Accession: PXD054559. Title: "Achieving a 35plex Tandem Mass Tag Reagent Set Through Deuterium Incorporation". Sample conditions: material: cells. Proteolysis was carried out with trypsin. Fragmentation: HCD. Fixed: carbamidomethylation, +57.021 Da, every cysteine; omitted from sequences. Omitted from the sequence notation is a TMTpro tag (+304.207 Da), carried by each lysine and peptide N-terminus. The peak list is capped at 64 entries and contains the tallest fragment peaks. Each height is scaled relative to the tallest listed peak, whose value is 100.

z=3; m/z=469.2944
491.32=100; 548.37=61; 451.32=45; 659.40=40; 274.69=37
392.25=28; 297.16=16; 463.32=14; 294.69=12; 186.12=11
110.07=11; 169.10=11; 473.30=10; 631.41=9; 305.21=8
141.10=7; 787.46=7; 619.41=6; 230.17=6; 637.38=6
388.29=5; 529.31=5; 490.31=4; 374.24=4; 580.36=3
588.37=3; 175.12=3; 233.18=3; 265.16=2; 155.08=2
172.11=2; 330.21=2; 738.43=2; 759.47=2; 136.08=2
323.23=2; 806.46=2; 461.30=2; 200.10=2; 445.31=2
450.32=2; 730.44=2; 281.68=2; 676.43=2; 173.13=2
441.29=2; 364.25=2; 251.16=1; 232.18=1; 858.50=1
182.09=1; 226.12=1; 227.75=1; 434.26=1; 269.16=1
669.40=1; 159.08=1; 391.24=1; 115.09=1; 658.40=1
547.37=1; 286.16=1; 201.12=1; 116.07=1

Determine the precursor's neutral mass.
The value is 1404.861 Da, the product of (m/z − 1.00728) and 3.

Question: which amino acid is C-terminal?
Lysine, written K.

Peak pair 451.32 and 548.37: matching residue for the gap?
With a residue mass of 97.05, proline (P) matches the gap of 97.05.

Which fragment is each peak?
141.10 = int. PA-CO, 169.10 = int. PA, 172.11 = int. AQ-CO, 200.10 = int. AQ, 274.69 = y2++, 297.16 = int. PAQ, 305.21 = whole tag, 364.25 = a1, 374.24 = y4++, 392.25 = b1, 451.32 = y1, 463.32 = a2, 473.30 = b2-H2O, 491.32 = b2, 548.37 = y2, 588.37 = b3, 619.41 = y3, 631.41 = a4, 659.40 = b4, 730.44 = y4-NH3, 759.47 = a5, 787.46 = b5, 858.50 = b6

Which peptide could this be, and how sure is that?
SVPAQAPK
Match confidence: confident, 99%
Alternatives: none

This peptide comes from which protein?
Large ribosomal subunit protein eL29 (RPL29, P47914), residues 142 to 149.

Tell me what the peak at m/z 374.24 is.
The signal at m/z 374.24 is annotated y4++: the last 4 residues (QAPK), charge 2+.

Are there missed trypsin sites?
No site was missed.